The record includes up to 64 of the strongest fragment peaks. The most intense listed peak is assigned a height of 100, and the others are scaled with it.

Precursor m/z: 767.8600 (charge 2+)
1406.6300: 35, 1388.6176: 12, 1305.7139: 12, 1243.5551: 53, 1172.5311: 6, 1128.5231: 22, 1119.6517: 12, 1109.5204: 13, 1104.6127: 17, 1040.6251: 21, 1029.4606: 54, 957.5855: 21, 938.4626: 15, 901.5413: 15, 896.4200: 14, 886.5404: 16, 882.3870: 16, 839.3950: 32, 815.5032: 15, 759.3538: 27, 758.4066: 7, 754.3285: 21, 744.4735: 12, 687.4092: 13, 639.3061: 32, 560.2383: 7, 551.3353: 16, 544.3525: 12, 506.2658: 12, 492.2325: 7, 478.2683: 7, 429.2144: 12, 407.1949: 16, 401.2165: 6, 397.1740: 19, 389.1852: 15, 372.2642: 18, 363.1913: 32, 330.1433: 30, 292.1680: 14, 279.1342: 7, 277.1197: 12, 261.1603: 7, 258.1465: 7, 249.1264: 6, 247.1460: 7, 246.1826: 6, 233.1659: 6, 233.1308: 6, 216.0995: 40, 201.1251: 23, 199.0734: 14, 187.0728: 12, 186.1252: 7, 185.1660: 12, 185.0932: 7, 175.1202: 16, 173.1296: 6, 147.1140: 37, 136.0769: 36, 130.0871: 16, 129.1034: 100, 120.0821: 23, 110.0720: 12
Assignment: KYDVFQDFESEK
Assignment confidence: 0.99
PTMs: none
Elemental formula: C70H99N15O24
Bond coverage: 10 of 11
Protein match: Cytoplasmic dynein 2 light intermediate chain 1 (DYNC2LI1, Q8TCX1)
Protein positions: 187-198
Taxon: Homo sapiens
Measured neutral mass: 1533.705 Da
What each peak is: 147.1140 (y1), 363.1913 (y3), 492.2325 (y4), 639.3061 (y5), 754.3285 (y6), 882.3870 (y7), 1029.4606 (y8), 1128.5231 (y9), 1243.5551 (y10), 1406.6300 (y11), 292.1680 (b2), 407.1949 (b3), 506.2658 (b4), 896.4200 (b7), 1172.5311 (b9), 1388.6176 (b11), 129.1034 (y1-H2O), 130.0871 (y1-NH3), 258.1465 (y2-H2O), 389.1852 (b3-H2O), 478.2683 (a4), 759.3538 (precursor-NH3++), 247.1460 (int. VF), 249.1264 (int. FE-CO), 277.1197 (int. FE), 120.0821 (imm(F)), 136.0769 (imm(Y))

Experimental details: The sample originates from Homo sapiens. How were the ions fragmented? By HCD.